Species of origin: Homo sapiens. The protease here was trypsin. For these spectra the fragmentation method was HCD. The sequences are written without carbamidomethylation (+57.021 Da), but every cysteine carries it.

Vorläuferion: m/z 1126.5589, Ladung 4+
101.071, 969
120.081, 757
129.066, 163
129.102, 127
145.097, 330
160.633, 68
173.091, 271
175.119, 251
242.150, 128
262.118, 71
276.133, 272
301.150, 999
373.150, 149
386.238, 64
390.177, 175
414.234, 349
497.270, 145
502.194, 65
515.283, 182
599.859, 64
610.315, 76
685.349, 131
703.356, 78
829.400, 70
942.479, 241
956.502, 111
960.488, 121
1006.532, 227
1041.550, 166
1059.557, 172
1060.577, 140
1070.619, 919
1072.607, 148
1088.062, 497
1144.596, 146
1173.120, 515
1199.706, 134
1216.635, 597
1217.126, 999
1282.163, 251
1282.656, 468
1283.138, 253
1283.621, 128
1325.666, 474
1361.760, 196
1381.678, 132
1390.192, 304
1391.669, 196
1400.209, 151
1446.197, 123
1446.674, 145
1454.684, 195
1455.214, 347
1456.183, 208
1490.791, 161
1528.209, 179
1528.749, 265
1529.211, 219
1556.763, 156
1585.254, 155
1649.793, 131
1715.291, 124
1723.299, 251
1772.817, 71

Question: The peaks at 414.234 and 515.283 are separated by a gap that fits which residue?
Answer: With a residue mass of 101.048, threonine (T) matches the gap of 101.049.

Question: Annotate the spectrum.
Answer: 175.119: y1 +R; 1070.619: y9; 599.859: y10++ +K; 1361.760: y11 +Y; 1006.532: y16++; 1088.062: y17++ +Y; 1144.596: y18++ +I; 1173.120: y19++ +G; 1216.635: y20++ +S; 1282.163: y21++ +M; 1325.666: y22++ +S; 1390.192: y23++ +E; 1454.684: y24++ +E; 1585.254: y26++ +NF; 173.091: b2 +TA; 301.150: b3 +Q; 414.234: b4 +I; 515.283: b5 +T; 703.356: b7 +ST; 960.488: b10 +GSL; 1059.557: b11 +V; 1381.678: y23-NH3++; 1446.197: y24-NH3++; 497.270: b5-H2O; 685.349: b7-H2O; 829.400: b9-H2O; 942.479: b10-H2O; 1041.550: b11-H2O; 145.097: a2; 386.238: a4; 242.150: internal QI; 262.118: internal NF; 276.133: internal FQ; 390.177: internal FQN; 101.071: immonium Q; 120.081: immonium F; 1282.656: y21++ isotope

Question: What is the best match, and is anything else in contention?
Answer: TAQITSTGSLVFQNFEESMSGIYTCFLEYKPTVEEIVKR - almost certain, 99%

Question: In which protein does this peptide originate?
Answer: Zona pellucida-binding protein 1 (ZPBP, Q9BS86), residues 116 to 154.

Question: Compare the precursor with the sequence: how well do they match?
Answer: Computed m/z 1126.5579, giving +0.9 ppm error.